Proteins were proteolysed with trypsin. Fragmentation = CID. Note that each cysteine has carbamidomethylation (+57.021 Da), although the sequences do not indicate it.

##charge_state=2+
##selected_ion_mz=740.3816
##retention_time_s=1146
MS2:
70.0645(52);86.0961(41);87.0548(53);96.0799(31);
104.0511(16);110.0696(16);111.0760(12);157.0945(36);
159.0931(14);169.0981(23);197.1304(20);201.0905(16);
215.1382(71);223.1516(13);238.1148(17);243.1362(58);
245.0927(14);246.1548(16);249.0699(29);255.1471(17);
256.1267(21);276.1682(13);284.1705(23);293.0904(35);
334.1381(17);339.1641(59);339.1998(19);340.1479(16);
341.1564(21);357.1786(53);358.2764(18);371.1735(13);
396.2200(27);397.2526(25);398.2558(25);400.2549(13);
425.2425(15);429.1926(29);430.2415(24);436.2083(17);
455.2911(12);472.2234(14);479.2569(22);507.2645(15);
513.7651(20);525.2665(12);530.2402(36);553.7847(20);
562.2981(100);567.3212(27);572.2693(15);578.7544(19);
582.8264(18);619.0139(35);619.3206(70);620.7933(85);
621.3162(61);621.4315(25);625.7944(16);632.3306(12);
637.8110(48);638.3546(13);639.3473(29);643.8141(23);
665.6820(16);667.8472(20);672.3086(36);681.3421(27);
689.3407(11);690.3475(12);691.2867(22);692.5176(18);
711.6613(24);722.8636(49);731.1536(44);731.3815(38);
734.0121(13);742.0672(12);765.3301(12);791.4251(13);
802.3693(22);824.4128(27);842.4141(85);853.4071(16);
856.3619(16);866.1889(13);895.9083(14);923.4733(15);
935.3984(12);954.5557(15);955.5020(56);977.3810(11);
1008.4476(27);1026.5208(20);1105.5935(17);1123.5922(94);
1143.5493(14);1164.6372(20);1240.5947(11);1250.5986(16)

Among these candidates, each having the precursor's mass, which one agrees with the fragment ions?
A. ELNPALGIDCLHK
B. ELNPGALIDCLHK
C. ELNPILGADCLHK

Option A.

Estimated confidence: 90%
Peak labels: y10^2+ = 562.2981 | y10 = 1123.5922 | y7 = 842.4141 | a2 = 215.1382 | y11^2+ = 619.3206 | b6-NH3 = 621.3162 | b3-H2O = 339.1641 | b2 = 243.1362 | y8 = 955.5020 | imm(N) = 87.0548 | b3 = 357.1786 | imm(P) = 70.0645 | imm(L/I) = 86.0961 | p-H2O^2+ = 731.3815 | y5 = 672.3086 | y7-H2O = 824.4128 | int. LNPA = 396.2200 | y3 = 397.2526 | int. PA = 169.0981 | y2 = 284.1705 | y10-NH3^2+ = 553.7847 | y9^2+ = 513.7651 | y9 = 1026.5208 | int. PALG = 339.1998 | y10-H2O = 1105.5935 | imm(H) = 110.0696 | b3-NH3 = 340.1479 | b5-H2O = 507.2645 | b9 = 923.4733 | b6 = 638.3546 | b8-NH3 = 791.4251 | b5 = 525.2665